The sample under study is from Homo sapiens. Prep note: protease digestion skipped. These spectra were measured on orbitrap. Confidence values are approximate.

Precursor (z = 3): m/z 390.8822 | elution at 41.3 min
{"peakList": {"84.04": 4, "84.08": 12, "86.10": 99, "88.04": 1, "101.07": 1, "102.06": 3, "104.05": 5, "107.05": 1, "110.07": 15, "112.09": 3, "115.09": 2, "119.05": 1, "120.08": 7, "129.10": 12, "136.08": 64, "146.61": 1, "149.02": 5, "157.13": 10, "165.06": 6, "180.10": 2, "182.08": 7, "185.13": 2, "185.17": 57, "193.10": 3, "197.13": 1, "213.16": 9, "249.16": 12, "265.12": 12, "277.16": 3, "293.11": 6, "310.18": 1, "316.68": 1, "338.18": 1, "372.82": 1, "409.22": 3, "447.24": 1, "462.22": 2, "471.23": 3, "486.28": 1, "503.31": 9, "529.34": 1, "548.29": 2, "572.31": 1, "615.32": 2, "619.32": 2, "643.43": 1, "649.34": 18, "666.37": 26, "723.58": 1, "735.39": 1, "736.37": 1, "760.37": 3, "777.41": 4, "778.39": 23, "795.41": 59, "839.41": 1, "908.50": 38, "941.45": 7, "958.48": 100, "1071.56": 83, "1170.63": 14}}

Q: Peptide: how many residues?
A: 9 residues in total.

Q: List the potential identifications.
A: VLYETRARY
Estimated confidence: very high, 99%

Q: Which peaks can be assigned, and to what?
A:
84.04  Imm-E-H2O
86.10  Imm-L/I
102.06  Imm-E
112.09  Imm-R-NH3
136.08  Imm-Y
182.08  y1
185.17  a2
213.16  b2
249.16  LY-CO internal
265.12  YE-CO internal
277.16  LY internal
293.11  YE internal
338.18  y2
409.22  y3
471.23  y7-NH3(2+)
486.28  b8-H2O(2+)
548.29  y4-NH3
649.34  y5-NH3
666.37  y5
777.41  y6-H2O
778.39  y6-NH3
795.41  y6
941.45  y7-NH3
958.48  y7
1071.56  y8
1170.63  parent